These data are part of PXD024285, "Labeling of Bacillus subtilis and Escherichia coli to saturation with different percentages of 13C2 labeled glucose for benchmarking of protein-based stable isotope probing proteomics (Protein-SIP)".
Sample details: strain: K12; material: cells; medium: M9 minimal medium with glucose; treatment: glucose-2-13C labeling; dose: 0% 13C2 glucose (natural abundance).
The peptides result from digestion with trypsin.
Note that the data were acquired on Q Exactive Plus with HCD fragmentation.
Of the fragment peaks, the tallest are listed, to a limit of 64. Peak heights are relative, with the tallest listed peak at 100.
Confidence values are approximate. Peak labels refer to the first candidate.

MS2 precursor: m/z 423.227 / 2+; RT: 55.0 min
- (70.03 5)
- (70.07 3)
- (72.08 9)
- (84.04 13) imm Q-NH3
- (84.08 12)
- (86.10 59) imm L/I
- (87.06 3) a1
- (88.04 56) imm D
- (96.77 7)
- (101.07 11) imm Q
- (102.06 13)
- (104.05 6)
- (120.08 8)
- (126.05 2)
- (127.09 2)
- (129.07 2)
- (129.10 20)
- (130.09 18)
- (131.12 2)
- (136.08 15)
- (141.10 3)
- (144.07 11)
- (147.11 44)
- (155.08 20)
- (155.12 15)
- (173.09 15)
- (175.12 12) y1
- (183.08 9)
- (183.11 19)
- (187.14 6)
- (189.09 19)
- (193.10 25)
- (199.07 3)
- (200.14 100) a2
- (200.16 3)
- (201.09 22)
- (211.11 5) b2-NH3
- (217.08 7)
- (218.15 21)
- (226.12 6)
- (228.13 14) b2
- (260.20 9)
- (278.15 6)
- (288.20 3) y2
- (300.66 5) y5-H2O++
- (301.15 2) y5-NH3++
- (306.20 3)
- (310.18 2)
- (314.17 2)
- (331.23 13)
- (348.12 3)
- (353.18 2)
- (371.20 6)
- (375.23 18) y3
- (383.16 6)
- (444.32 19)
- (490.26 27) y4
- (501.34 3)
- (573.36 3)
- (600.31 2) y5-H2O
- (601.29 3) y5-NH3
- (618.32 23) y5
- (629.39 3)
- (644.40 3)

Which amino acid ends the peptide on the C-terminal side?
R, that is, arginine.

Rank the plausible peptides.
1. NLQDSLR | high, 99%
Probably mixed in: EAAEILAK (2+), giving y1 147.11, b2 201.09, y2 218.15, y3 331.23, y4 444.32, y5 573.36, y6 644.40